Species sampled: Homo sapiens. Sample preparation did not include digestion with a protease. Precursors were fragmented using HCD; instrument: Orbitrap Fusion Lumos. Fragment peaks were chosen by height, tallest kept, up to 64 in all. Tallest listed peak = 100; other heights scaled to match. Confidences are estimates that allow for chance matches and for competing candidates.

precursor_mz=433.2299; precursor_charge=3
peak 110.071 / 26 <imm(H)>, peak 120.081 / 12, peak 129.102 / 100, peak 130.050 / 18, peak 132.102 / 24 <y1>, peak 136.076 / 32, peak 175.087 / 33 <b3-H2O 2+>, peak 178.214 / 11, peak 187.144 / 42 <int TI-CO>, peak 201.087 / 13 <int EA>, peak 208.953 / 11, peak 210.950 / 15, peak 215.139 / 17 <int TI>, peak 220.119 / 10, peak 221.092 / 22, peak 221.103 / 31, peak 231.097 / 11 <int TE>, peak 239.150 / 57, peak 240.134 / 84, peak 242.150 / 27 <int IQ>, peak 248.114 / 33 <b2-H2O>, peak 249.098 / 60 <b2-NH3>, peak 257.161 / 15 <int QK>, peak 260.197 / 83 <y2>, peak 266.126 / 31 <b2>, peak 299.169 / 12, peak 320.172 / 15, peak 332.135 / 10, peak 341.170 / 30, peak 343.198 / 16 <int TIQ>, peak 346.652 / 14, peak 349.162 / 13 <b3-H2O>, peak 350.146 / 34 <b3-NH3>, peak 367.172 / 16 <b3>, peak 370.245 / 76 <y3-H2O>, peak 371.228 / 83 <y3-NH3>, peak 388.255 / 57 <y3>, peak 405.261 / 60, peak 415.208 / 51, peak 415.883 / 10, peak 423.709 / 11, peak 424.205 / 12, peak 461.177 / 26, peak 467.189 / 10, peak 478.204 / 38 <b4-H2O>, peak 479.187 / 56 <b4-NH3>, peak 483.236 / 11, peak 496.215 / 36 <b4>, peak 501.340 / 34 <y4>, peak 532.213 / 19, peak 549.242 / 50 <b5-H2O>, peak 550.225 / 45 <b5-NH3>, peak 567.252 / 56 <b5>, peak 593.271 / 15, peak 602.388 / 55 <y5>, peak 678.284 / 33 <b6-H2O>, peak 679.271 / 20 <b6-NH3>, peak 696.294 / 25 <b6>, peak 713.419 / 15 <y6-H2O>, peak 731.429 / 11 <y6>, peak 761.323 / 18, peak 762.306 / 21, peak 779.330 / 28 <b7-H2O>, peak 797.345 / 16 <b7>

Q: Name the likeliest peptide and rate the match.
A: QHTEAETIQKL, probability 99%

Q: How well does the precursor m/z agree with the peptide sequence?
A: From the calculated m/z, 433.2297, an error of +0.4 ppm follows.

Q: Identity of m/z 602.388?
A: Identity of m/z 602.388: y5 - the last 5 residues (TIQKL), charge 1+.